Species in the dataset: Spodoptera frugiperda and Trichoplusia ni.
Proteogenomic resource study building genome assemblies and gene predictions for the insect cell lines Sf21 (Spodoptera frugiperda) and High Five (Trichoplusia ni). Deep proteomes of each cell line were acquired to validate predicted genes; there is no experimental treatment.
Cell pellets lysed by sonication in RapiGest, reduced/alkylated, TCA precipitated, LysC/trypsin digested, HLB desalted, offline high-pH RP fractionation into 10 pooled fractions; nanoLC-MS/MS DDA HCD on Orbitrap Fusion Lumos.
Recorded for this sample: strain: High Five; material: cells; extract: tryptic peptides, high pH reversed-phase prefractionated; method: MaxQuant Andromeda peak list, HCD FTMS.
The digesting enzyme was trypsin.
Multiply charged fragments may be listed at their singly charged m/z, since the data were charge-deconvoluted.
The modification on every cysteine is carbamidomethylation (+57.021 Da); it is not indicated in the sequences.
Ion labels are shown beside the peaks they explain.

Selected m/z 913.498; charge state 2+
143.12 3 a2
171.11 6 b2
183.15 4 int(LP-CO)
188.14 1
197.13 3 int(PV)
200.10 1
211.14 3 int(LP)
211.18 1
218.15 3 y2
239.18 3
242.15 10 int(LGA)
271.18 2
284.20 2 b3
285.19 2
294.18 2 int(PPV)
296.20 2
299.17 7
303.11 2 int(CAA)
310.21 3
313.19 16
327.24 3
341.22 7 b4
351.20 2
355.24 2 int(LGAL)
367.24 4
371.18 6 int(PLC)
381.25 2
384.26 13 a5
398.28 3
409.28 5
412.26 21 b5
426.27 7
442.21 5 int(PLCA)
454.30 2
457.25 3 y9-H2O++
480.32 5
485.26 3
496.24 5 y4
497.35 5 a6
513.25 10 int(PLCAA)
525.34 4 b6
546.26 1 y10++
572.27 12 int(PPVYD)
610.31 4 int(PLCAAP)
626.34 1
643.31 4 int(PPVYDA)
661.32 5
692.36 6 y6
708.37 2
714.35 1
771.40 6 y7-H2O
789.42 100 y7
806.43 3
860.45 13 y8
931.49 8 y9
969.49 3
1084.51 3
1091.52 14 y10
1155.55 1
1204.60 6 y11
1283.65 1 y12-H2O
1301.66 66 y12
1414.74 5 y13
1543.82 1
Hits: {"AVLGALPLCAAPPVYDAK": "confident"}
Modified residues: only the fixed ones; Theoretical neutral mass: 1824.9808 Da; Explained intensity: 79%; Bond coverage: 13 of 17; Source protein: Elongation factor 1-gamma (LOC113496222, A0A7E5VSE4); Position in protein: 200-217; Protein's organism: Trichoplusia ni; Residues the ladder does not order: A1-V2, P13-V14, Y15-D16, A17-K18